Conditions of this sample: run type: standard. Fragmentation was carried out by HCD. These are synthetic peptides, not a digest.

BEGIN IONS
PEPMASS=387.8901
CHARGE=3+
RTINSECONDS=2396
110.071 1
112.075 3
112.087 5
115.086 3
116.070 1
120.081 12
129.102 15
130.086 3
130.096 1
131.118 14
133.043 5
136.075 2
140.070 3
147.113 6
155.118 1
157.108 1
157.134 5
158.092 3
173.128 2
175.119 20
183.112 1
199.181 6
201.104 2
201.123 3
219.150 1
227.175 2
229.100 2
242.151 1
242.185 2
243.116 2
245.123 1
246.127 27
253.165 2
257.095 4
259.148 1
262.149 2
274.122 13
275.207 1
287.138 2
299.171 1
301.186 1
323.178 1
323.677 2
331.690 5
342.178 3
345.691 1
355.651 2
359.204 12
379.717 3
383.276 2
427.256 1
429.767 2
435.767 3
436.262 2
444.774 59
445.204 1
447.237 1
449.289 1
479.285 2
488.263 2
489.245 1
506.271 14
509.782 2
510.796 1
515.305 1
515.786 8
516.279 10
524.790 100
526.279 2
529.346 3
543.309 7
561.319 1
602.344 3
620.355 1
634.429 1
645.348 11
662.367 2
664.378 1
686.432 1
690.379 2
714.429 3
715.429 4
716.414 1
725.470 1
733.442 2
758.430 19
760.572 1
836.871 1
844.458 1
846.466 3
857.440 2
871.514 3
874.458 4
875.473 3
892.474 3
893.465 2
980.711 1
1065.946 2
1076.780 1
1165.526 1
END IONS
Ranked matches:
1) LC[Carbamidomethyl]LLRFPSR 99%
Modified residues: carbamidomethylation on C2; Error: -0.3 ppm; Intensity explained: 69%; Bond coverage: 7 of 8
Marked peaks:
524.79 → y8^2+
444.77 → y7^2+
246.13 → a2
175.12 → y1
758.43 → y6-17
506.27 → y4
274.12 → b2
359.20 → y3
120.08 → imm F
645.35 → y5-17
516.28 → y8-17^2+
515.79 → y8-18^2+
543.31 → internal C[Carbamidomethyl]LLR
199.18 → internal LL-28
133.04 → imm C(cam)
331.69 → y5^2+
112.09 → imm R-17
342.18 → y3-17
871.51 → y7-17
435.77 → y7-18^2+
158.09 → y1-17
379.72 → y6-17^2+
383.28 → internal LLR
436.26 → y7-17^2+
262.15 → y2
227.18 → internal LL
488.26 → y4-18
662.37 → y5
245.12 → y2-17
157.11 → y1-18
323.18 → y5-17^2+
489.25 → y4-17